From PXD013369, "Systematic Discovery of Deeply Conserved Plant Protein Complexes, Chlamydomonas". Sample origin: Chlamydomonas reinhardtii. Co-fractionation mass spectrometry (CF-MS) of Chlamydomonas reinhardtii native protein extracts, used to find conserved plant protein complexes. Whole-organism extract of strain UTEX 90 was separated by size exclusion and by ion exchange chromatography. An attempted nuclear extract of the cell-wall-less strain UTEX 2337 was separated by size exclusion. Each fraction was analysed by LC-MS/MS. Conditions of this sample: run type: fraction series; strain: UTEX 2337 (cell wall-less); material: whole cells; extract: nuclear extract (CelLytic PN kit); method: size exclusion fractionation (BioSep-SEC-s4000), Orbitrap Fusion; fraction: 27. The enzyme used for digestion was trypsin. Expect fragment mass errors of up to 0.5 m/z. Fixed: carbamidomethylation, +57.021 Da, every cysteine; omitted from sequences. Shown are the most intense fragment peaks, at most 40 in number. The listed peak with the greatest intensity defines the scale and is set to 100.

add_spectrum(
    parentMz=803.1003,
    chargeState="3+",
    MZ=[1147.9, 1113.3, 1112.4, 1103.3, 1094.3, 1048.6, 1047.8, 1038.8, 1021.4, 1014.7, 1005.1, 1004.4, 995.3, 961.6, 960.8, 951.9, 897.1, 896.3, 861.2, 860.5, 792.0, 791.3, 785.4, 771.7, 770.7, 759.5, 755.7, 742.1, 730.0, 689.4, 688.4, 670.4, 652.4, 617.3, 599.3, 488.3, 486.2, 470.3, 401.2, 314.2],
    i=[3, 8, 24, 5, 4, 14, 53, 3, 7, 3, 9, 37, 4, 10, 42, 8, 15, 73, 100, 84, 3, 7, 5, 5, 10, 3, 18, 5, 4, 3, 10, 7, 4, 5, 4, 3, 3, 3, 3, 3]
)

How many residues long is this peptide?
A total of 23 residues.

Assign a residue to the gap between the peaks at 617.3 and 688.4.
The difference is 71.1, which corresponds to alanine (A), residue mass 71.0.

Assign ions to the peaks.
652.4 y6, 1014.7 y9, 755.7 y14^2+, 860.5 y16^2+, 896.3 y17^2+, 960.8 y18^2+, 1004.4 y19^2+, 1047.8 y20^2+, 1112.4 y21^2+, 1147.9 y22^2+, 314.2 b3, 401.2 b4, 488.3 b5, 617.3 b6, 688.4 b7, 785.4 b8, 470.3 b5-H2O, 599.3 b6-H2O, 670.4 b7-H2O, 951.9 y18-H2O^2+ or y18-NH3^2+, 689.4 b7 iso1

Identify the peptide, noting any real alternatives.
1) LAESSEAPLPLADVAYQHLLAAK: 99%

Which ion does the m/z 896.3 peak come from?
m/z 896.3, ion y17^2+, the last 17 residues (APLPLADVAYQHLLAAK), charge 2+.

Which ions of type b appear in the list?
b3, b4, b5, b6, b7 and b8.